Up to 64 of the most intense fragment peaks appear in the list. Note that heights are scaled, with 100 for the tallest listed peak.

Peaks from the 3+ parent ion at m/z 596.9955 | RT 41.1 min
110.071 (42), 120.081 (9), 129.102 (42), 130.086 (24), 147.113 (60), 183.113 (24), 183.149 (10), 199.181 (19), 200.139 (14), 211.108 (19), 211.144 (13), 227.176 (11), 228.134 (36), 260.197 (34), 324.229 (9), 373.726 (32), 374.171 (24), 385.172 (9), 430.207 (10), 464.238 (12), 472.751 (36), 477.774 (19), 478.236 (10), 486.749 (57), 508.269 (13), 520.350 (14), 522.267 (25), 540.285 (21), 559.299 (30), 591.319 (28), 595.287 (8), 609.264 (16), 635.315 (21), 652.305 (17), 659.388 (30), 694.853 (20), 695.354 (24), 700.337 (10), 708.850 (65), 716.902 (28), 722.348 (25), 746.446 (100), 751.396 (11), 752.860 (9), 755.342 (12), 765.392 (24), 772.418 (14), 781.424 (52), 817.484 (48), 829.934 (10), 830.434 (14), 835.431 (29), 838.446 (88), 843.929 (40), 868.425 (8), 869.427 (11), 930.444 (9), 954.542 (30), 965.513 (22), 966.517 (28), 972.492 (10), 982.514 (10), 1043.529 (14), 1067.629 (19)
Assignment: LNEDHLLHAPEFIIK (confidence 0.99)
Modifications: none
Molecular formula: C83H129N21O23
Precursor error: +4.3 ppm
Intensity explained: 76%
Cleavages seen: 13 of 14
Source protein: Myomesin-1 (MYOM1, P52179)
Position in protein: 268-282
Species: Homo sapiens
Neutral mass: 1787.965 Da
Stretches of unproven order: P10-E11
Peak identities:
147.113: y(1)
260.197: y(2)
520.350: y(4)
746.446: y(6)
373.726: y(6)^2+
817.484: y(7)
954.542: y(8)
477.774: y(8)^2+
1067.629: y(9)
659.388: y(11)^2+
716.902: y(12)^2+
781.424: y(13)^2+
838.446: y(14)^2+
559.299: y(14)^3+
228.134: b(2)
609.264: b(5)
722.348: b(6)
835.431: b(7)
972.492: b(8)
486.749: b(8)^2+
1043.529: b(9)
522.267: b(9)^2+
635.315: b(11)^2+
708.850: b(12)^2+
765.392: b(13)^2+
129.102: y(1)-18
130.086: y(1)-17
772.418: y(13)-18^2+
829.934: y(14)-17^2+
211.108: b(2)-17
478.236: b(8)-17^2+
700.337: b(12)-17^2+
200.139: a(2)
591.319: prec-17^3+
199.181: internal-LL-28
227.176: internal-LL
374.171: internal-PEF
110.071: imm. H
120.081: imm. F
830.434: y(14)-17^2+ isotope

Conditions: Biological source: Homo sapiens. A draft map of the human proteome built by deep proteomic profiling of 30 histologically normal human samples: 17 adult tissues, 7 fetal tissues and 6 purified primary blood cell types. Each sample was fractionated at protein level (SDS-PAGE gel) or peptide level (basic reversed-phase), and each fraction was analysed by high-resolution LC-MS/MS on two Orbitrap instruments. Conditions of this sample: clinical group: histologically normal; time: adult; material: heart; extract: SDS-PAGE gel protein fractionation; method: gel fractionation, LTQ Orbitrap Velos; fraction: 02. The proteins underwent trypsin digestion. The fragmentation method was HCD.